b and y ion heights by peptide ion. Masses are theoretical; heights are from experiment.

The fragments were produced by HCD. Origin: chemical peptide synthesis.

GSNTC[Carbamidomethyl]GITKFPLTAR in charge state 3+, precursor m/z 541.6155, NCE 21
1) pic 557.341 intensité 100 y5
2) pic 739.893 intensité 83 y13^2
3) pic 682.871 intensité 62 y12^2
4) pic 632.348 intensité 51 y11^2
5) pic 279.174 intensité 33 y5^2
6) pic 552.332 intensité 26 y10^2
7) pic 533.753 intensité 23 b10^2
8) pic 145.061 intensité 19 b2
9) pic 704.409 intensité 13 y6
10) pic 460.219 intensité 12 b9^2
11) pic 919.430 intensité 10 b9
12) pic 460.288 intensité 10 y4
13) pic 467.279 intensité 9 y8^2
14) pic 360.151 intensité 9 b4
15) pic 352.708 intensité 9 y6^2
16) pic 582.279 intensité 7 b11^2
17) pic 1066.499 intensité 7 b10
18) pic 791.335 intensité 5 b8
19) pic 416.756 intensité 5 y7^2
20) pic 690.288 intensité 4 b7
21) pic 347.204 intensité 4 y3
22) pic 520.182 intensité 3 b5
23) pic 523.821 intensité 3 y9^2
24) pic 259.104 intensité 3 b3
25) pic 638.821 intensité 2 b12^2
26) pic 175.119 intensité 1 y1
27) pic 933.552 intensité 1 y8

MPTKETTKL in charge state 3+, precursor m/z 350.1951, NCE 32
1) pic 132.102 intensité 100 y1
2) pic 260.197 intensité 91 y2
3) pic 820.477 intensité 68 y7
4) pic 719.430 intensité 66 y6
5) pic 462.292 intensité 45 y4
6) pic 591.335 intensité 44 y5
7) pic 459.269 intensité 33 y8^2
8) pic 410.742 intensité 33 y7^2
9) pic 361.245 intensité 31 y3
10) pic 360.219 intensité 9 y6^2

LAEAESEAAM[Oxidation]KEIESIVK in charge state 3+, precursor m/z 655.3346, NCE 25
1) pic 890.438 intensité 100 y16^2
2) pic 825.916 intensité 50 y15^2
3) pic 925.956 intensité 40 y17^2
4) pic 185.128 intensité 39 b2
5) pic 790.398 intensité 34 y14^2
6) pic 725.877 intensité 17 y13^2
7) pic 314.171 intensité 12 b3
8) pic 682.361 intensité 6 y12^2
9) pic 617.839 intensité 5 y11^2
10) pic 582.321 intensité 4 y10^2
11) pic 385.208 intensité 4 b4
12) pic 147.113 intensité 3 y1
13) pic 688.424 intensité 3 y6
14) pic 446.297 intensité 2 y4
15) pic 575.340 intensité 2 y5
16) pic 514.251 intensité 2 b5
17) pic 638.790 intensité 2 b12^2
18) pic 246.181 intensité 1 y2

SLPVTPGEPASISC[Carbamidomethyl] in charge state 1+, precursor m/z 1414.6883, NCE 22
1) pic 917.403 intensité 100 y9
2) pic 1214.572 intensité 68 y12
3) pic 634.286 intensité 48 y6
4) pic 1018.451 intensité 43 y10
5) pic 1149.615 intensité 26 b12
6) pic 781.409 intensité 14 b8
7) pic 949.499 intensité 10 b10
8) pic 1236.647 intensité 8 b13
9) pic 1036.531 intensité 7 b11
10) pic 498.292 intensité 3 b5
11) pic 298.176 intensité 2 b3
12) pic 595.345 intensité 1 b6
13) pic 820.351 intensité 1 y8
14) pic 878.462 intensité 1 b9
15) pic 1117.519 intensité 1 y11
16) pic 397.245 intensité 1 b4

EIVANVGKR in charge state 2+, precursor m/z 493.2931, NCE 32
1) pic 743.452 intensité 100 y7
2) pic 644.384 intensité 99 y6
3) pic 573.347 intensité 51 y5
4) pic 243.134 intensité 34 b2
5) pic 372.230 intensité 29 y7^2
6) pic 175.119 intensité 25 y1
7) pic 360.235 intensité 23 y3
8) pic 459.304 intensité 16 y4
9) pic 322.696 intensité 13 y6^2
10) pic 287.177 intensité 6 y5^2
11) pic 428.772 intensité 6 y8^2
12) pic 342.202 intensité 6 b3
13) pic 626.351 intensité 3 b6
14) pic 303.214 intensité 3 y2

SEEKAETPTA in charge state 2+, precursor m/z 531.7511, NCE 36
1) pic 775.347 intensité 100 b7
2) pic 288.155 intensité 97 y3
3) pic 217.082 intensité 89 b2
4) pic 674.299 intensité 39 b6
5) pic 191.103 intensité 37 y2
6) pic 545.257 intensité 34 b5
7) pic 346.124 intensité 22 b3
8) pic 389.203 intensité 16 y4
9) pic 474.219 intensité 14 b4
10) pic 846.420 intensité 10 y8
11) pic 717.378 intensité 8 y7
12) pic 359.193 intensité 7 y7^2
13) pic 388.177 intensité 7 b7^2
14) pic 436.703 intensité 4 b8^2
15) pic 337.653 intensité 3 b6^2
16) pic 487.227 intensité 2 b9^2
17) pic 872.400 intensité 2 b8
18) pic 973.447 intensité 2 b9
19) pic 488.235 intensité 2 y9^2

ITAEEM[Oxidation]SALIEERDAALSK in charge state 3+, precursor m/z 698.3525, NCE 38
1) pic 234.145 intensité 100 y2
2) pic 1131.600 intensité 78 y10
3) pic 1018.516 intensité 69 y9
4) pic 1244.684 intensité 60 y11
5) pic 147.113 intensité 56 y1
6) pic 215.139 intensité 47 b2
7) pic 1402.754 intensité 44 y13
8) pic 889.474 intensité 36 y8
9) pic 701.880 intensité 35 y13^2
10) pic 1315.722 intensité 30 y12
11) pic 347.229 intensité 29 y3
12) pic 658.364 intensité 21 y12^2
13) pic 622.846 intensité 21 y11^2
14) pic 760.431 intensité 20 y7
15) pic 489.303 intensité 18 y5
16) pic 566.304 intensité 15 y10^2
17) pic 445.241 intensité 12 y8^2
18) pic 775.398 intensité 12 y14^2
19) pic 839.919 intensité 12 y15^2
20) pic 418.266 intensité 11 y4
21) pic 604.330 intensité 9 y6
22) pic 509.762 intensité 7 y9^2
23) pic 990.483 intensité 7 y18^2
24) pic 939.959 intensité 4 y17^2

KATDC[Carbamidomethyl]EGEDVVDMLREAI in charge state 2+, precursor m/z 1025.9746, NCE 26
1) pic 416.214 intensité 100 b4
2) pic 960.427 intensité 100 b17^2
3) pic 732.407 intensité 99 y6
4) pic 946.503 intensité 55 y8
5) pic 847.434 intensité 51 y7
6) pic 924.909 intensité 47 b16^2
7) pic 1160.598 intensité 46 y10
8) pic 1006.378 intensité 46 b9
9) pic 1045.571 intensité 44 y9
10) pic 705.287 intensité 40 b6
11) pic 860.387 intensité 25 b15^2
12) pic 488.283 intensité 24 y4
13) pic 1319.542 intensité 23 b12
14) pic 1346.662 intensité 23 y12
15) pic 1204.515 intensité 22 b11
16) pic 601.367 intensité 20 y5

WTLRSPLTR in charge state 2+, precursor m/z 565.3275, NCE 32
1) pic 175.119 intensité 100 y1
2) pic 557.319 intensité 50 b4
3) pic 955.536 intensité 31 b8
4) pic 573.336 intensité 28 y5
5) pic 486.303 intensité 18 y4
6) pic 854.488 intensité 18 b7
7) pic 288.134 intensité 16 b2
8) pic 421.764 intensité 11 y7^2
9) pic 472.288 intensité 6 y8^2
10) pic 276.167 intensité 5 y2
11) pic 644.352 intensité 5 b5

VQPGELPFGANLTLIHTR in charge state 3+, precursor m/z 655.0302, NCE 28
1) pic 868.478 intensité 100 y16^2
2) pic 228.134 intensité 31 b2
3) pic 670.378 intensité 29 y12^2
4) pic 1339.748 intensité 15 y12
5) pic 740.441 intensité 9 y6
6) pic 726.920 intensité 8 y13^2
7) pic 413.226 intensité 7 y3
8) pic 526.310 intensité 6 y4
9) pic 639.394 intensité 4 y5
10) pic 1095.627 intensité 4 y10
11) pic 967.568 intensité 4 y8
12) pic 819.952 intensité 3 y15^2
13) pic 853.525 intensité 3 y7
14) pic 276.167 intensité 2 y2
15) pic 1242.695 intensité 2 y11
16) pic 1038.605 intensité 2 y9
17) pic 996.515 intensité 1 b10
18) pic 370.724 intensité 1 y6^2
19) pic 791.441 intensité 1 y14^2
20) pic 548.317 intensité 1 y10^2
21) pic 624.335 intensité 1 b6
22) pic 175.119 intensité 1 y1
23) pic 484.288 intensité 1 y8^2
24) pic 263.658 intensité 1 y4^2
25) pic 621.851 intensité 1 y11^2
26) pic 207.116 intensité 1 y3^2
27) pic 427.266 intensité 1 y7^2
28) pic 519.806 intensité 1 y9^2
29) pic 320.200 intensité 1 y5^2
30) pic 511.251 intensité 1 b5

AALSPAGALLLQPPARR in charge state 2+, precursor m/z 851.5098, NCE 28
1) pic 680.415 intensité 100 y13^2
2) pic 596.363 intensité 51 y5
3) pic 596.370 intensité 51 y11^2
4) pic 175.119 intensité 37 y1
5) pic 723.931 intensité 36 y14^2
6) pic 780.473 intensité 19 y15^2
7) pic 1106.657 intensité 15 b12
8) pic 752.430 intensité 15 b9
9) pic 256.166 intensité 14 b3
10) pic 440.250 intensité 13 b5
11) pic 865.514 intensité 12 b10
12) pic 343.198 intensité 12 b4
13) pic 639.346 intensité 11 b8

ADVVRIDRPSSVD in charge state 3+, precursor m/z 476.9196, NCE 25
1) pic 648.357 intensité 100 b12^2
2) pic 621.844 intensité 88 y11^2
3) pic 598.823 intensité 74 b11^2
4) pic 679.357 intensité 46 y12^2
5) pic 134.045 intensité 44 y1
6) pic 572.309 intensité 32 y10^2
7) pic 187.071 intensité 15 b2
8) pic 522.775 intensité 4 y9^2
9) pic 233.113 intensité 3 y2
10) pic 463.264 intensité 2 b8^2
11) pic 286.140 intensité 2 b3
12) pic 769.420 intensité 1 b7
13) pic 660.331 intensité 1 y6
14) pic 504.230 intensité 1 y5
15) pic 888.442 intensité 1 y8
16) pic 775.358 intensité 1 y7
17) pic 271.158 intensité 1 b5^2